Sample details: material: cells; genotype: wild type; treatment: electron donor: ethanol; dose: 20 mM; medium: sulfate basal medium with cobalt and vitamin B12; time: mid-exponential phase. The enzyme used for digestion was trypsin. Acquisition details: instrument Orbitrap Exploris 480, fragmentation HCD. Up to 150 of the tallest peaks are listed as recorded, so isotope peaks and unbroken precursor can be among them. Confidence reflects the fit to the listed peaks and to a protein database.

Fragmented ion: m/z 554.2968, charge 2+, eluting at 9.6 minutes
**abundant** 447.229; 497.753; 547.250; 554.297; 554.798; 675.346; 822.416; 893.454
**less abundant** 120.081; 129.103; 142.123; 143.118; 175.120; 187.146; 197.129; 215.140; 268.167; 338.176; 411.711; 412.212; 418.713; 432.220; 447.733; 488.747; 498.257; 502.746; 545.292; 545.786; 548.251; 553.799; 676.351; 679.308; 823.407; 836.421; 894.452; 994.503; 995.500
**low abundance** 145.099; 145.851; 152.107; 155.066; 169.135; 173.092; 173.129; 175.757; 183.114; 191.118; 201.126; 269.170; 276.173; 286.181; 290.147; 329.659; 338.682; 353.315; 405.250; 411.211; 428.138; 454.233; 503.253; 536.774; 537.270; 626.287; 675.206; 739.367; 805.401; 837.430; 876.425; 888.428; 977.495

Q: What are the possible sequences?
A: LTAFKDQER (high)

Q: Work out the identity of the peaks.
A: F immonium at 120.081, internal-TA-CO at 145.099, internal-TA at 173.092, y1 at 175.120, a2 at 187.146, b2-H2O at 197.129, b2 at 215.140, b3-H2O at 268.167, b3-H2O iso1 at 269.170, internal-FK at 276.173, b3 at 286.181, y5++ at 338.176, y6++ at 411.711, y6++ iso1 at 412.212, y3 at 432.220, y7++ at 447.229, y7++ iso1 at 447.733, y8-H2O++ at 488.747, y8++ at 497.753, y8++ iso1 at 498.257, parent-H2O++ at 545.292, parent-NH3++ at 545.786, y4 at 547.250, y4 iso1 at 548.251, parent++ at 554.297, parent++ iso1 at 554.798, y5 at 675.346, y5 iso1 at 676.351, y6 at 822.416, y7-NH3 at 876.425, y7 at 893.454, y7 iso1 at 894.452, y8 at 994.503, y8 iso1 at 995.500